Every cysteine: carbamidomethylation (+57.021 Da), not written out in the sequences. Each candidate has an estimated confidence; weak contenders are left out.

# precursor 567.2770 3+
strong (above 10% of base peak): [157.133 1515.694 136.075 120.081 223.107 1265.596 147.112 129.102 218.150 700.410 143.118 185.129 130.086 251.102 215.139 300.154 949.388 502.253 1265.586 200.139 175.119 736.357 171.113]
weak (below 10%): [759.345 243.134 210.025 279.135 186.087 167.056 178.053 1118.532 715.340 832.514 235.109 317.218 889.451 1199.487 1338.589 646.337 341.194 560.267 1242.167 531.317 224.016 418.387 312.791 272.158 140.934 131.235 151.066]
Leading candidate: AISYFDNDKDVDVAK
Confidence: 0.99
Calculated monoisotopic mass: 1698.8101 Da; Mass error: -0.5 ppm; Share of listed intensity explained: 70%; Backbone bonds with an ion: 11 of 14; Protein's organism: Flavobacterium johnsoniae; Residues whose order the peaks leave open: A1-I2, D8-K9, V11-D12
Interpreted peaks:
  147.112 y(1)
  218.150 y(2)
  317.218 y(3)
  531.317 y(5)
  646.337 y(6)
  889.451 y(8)
  502.253 y(9)++
  1118.532 y(10)
  1265.596 y(11)
  1515.694 y(13)
  185.129 b(2)
  272.158 b(3)
  129.102 y(1)-H2O
  130.086 y(1)-NH3
  200.139 y(2)-H2O
  157.133 a(2)
  143.118 int. VA-CO
  171.113 int. VA
  223.107 int. SY-CO
  251.102 int. SY
  120.081 imm(F)
  136.075 imm(Y)

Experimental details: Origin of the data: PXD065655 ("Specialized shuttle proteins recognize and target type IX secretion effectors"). organism=Flavobacterium johnsoniae. The sample: strain: CJ1827 (streptomycin-resistant derivative of ATCC 17061); material: cell lysate; medium: Casitone Yeast Extract (CYE); extract: anti-GFP co-immunoprecipitation after DSSO cross-linking. Proteins were proteolysed with trypsin. Run on Q Exactive Plus. Charge deconvolution was applied to those fragments whose charge was readable.